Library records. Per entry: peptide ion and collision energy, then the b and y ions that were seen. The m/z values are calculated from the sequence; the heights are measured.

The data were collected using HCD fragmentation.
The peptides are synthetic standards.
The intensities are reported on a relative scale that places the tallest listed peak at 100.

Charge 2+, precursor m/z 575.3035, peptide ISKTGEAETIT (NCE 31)
120.066, 39.0 y1
201.123, 18.0 b2
233.150, 27.0 y2
334.197, 5.0 y3
408.709, 10.0 b8++
459.232, 43.0 b9++
463.240, 5.0 y4
616.330, 5.0 b6
687.367, 8.0 b7
816.410, 30.0 b8
917.457, 100.0 b9
949.484, 7.0 y9
1030.542, 12.0 b10
1036.516, 14.0 y10

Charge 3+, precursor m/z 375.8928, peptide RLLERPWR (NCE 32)
175.119, 55.0 y1
229.629, 22.0 y3++
270.192, 24.0 b2
307.680, 25.0 y4++
334.714, 28.0 b5++
361.198, 25.0 y2
372.201, 5.0 y5++
383.277, 37.0 b3
428.743, 32.0 y6++
458.251, 100.0 y3
476.280, 10.0 b7++
485.285, 67.0 y7++
512.319, 35.0 b4

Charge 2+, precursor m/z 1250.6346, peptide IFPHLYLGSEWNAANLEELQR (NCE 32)
175.119, 24.2 y1
261.160, 19.7 b2
303.178, 12.1 y2
358.213, 3.0 b3
416.262, 18.2 y3
495.271, 50.0 b4
545.304, 22.7 y4
608.355, 40.9 b5
674.347, 15.1 y5
771.419, 40.9 b6
787.431, 15.1 y6
800.401, 3.0 b14++
884.503, 27.3 b7
901.474, 19.7 y7
941.524, 9.1 b8
972.511, 24.2 y8
1028.556, 4.5 b9
1043.548, 19.7 y9
1072.032, 18.2 y18++
1120.558, 100.0 y19++
1157.591, 33.3 y10
1194.093, 6.1 y20++
1343.670, 40.9 y11
1457.721, 4.5 b12
1472.713, 15.1 y12
1528.758, 4.5 b13
1559.745, 27.3 y13
1599.795, 7.6 b14
1616.766, 84.9 y14
1713.838, 3.0 b15
1729.850, 47.0 y15
1892.914, 51.5 y16

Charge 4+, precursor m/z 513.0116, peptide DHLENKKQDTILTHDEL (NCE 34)
132.102, 34.0 y1
253.093, 100.0 b2
364.185, 3.0 y6++
366.177, 25.0 b3
370.184, 2.0 b9+++
403.867, 6.0 b10+++
433.230, 4.0 b7++
479.256, 2.0 b12+++
495.220, 19.0 b4
497.259, 10.0 b8++
512.939, 11.0 b13+++
513.230, 12.0 y4
554.773, 12.0 b9++
558.625, 3.0 b14+++
596.967, 10.0 b15+++
605.297, 26.0 b10++
609.263, 3.0 b5
614.278, 26.0 y5
639.982, 4.0 b16+++
661.839, 7.0 b11++
727.362, 32.0 y6
737.358, 3.0 b6
768.904, 5.0 b13++
840.446, 5.0 y7
842.431, 2.0 y14++

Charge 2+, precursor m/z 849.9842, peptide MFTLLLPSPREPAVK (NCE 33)
147.113, 4.0 y1
246.181, 2.0 y2
279.116, 9.0 b2
380.164, 17.0 b3
414.271, 4.0 y4
490.780, 5.0 y9++
493.248, 10.0 b4
547.322, 2.0 y10++
603.864, 2.0 y11++
606.332, 8.0 b5
660.406, 2.0 y12++
710.930, 2.0 y13++
719.416, 1.0 b6
796.468, 5.0 y7
883.500, 3.0 y8
980.552, 100.0 y9
1093.636, 28.0 y10
1206.720, 14.0 y11
1285.697, 2.0 b11
1319.805, 4.0 y12
1420.852, 4.0 y13
1453.787, 2.0 b13
1552.856, 2.0 b14

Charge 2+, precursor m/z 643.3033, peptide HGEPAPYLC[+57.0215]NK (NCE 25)
147.113, 5.0 y1
195.088, 43.0 b2
261.156, 12.0 y2
295.140, 2.0 b6++
324.130, 80.0 b3
376.672, 2.0 b7++
397.697, 1.0 y6++
421.186, 17.0 y3
433.214, 3.0 b8++
481.742, 3.0 y8++
492.220, 20.0 b5
534.270, 8.0 y4
574.774, 2.0 y10++
697.334, 3.0 y5
752.336, 12.0 b7
794.387, 26.0 y6
865.420, 24.0 b8
962.476, 100.0 y8
1025.451, 11.0 b9
1091.519, 22.0 y9
1139.494, 6.0 b10
1148.541, 36.0 y10

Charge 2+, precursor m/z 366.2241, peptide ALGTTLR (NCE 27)
175.119, 4.0 y1
185.128, 12.0 b2
242.150, 1.0 b3
288.203, 1.0 y2
389.251, 4.0 y3
490.298, 6.0 y4
547.320, 100.0 y5
660.404, 4.0 y6